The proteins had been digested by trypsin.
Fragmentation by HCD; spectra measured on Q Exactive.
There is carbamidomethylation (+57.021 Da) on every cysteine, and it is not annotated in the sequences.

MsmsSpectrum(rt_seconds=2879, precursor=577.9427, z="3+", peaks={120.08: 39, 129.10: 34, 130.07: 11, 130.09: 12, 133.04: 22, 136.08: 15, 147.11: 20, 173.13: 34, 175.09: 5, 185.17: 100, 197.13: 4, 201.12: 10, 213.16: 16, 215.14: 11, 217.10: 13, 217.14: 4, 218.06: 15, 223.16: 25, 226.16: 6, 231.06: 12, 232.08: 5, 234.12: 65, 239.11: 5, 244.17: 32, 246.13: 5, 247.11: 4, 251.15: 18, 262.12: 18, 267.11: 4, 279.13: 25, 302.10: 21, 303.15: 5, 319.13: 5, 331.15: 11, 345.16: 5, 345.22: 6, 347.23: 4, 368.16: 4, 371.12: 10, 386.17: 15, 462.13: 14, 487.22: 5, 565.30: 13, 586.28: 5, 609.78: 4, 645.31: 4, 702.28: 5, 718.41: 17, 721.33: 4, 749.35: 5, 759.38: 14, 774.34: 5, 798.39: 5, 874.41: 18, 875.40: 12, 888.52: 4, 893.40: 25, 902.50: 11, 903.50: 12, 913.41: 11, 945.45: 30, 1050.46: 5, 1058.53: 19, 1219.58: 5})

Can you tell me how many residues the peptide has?
Residue count: 16.

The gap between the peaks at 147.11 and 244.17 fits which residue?
The distance between the peaks is 97.06, which fits the residue mass of proline (P), 97.05.

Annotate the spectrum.
y1-H2O at 129.10 | y1-NH3 at 130.09 | Imm-C(cam) at 133.04 | Imm-Y at 136.08 | y1 at 147.11 | a2 at 185.17 | b2 at 213.16 | y2-H2O at 226.16 | y2 at 244.17 | y4-NH3^2+ at 246.13 | int DDA at 302.10 | int ACL at 345.16 | y3 at 345.22 | int DDAC at 462.13 | y5 at 565.30 | y11^2+ at 609.78 | y12^2+ at 645.31 | y7 at 759.38 | y8 at 874.41 | y9 at 945.45 | y10 at 1058.53

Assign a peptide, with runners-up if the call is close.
{"VIDDACLADGHGYTPK": 0.99}

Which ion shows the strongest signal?
The signal at m/z 185.17 is annotated a2: the first 2 residues (VI), charge 1+, minus CO.

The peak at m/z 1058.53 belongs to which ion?
That's y10 at m/z 1058.53, in other words the last 10 residues (LADGHGYTPK), charge 1+.

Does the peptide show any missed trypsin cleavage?
No.